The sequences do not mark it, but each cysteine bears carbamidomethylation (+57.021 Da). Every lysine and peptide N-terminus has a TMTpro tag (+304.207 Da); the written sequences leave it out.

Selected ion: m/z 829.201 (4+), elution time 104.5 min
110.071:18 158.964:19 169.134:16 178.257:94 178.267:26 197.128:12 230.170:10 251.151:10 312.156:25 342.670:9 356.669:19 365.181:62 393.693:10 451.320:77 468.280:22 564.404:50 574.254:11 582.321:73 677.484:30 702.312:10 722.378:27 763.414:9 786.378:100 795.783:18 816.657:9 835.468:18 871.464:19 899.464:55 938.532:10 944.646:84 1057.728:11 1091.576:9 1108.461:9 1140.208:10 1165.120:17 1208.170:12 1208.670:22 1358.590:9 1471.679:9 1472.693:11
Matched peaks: y1 +K = 451.320; y2 +L = 564.404; y3 +I = 677.484; y6 +PAV = 944.646; y7 +L = 1057.728; y18 2+ = 1208.170; b1 +Y = 468.280; b2 +N = 582.321; b4 +M(+15.99)G = 786.378; b5 +L = 899.464; b10 = 1472.693; b4-CH4SO = 722.378; b5-CH4SO = 835.468; a5 = 871.464; int. PV-CO = 169.134; int. PV = 197.128; int. LH = 251.151; int. PVD = 312.156; int. PVDFD = 574.254; int. PVDFDQ = 702.312; imm. H = 110.071; y18 2+ isotope = 1208.670
What it could be:
1) YNM(+15.99)GLPVDFDQYNELHLPAVILK: fairly high
Calculated mass: 3312.7714 Da | Matched intensity: 67% | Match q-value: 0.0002 | Taxon: Mus musculus | Precursor neutral mass: 3312.775 Da

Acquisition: This one is from Mus musculus. Experimental condition: material: heart. Enzyme used for proteolysis: trypsin. Instrument = Orbitrap Fusion Lumos; fragmentation = HCD.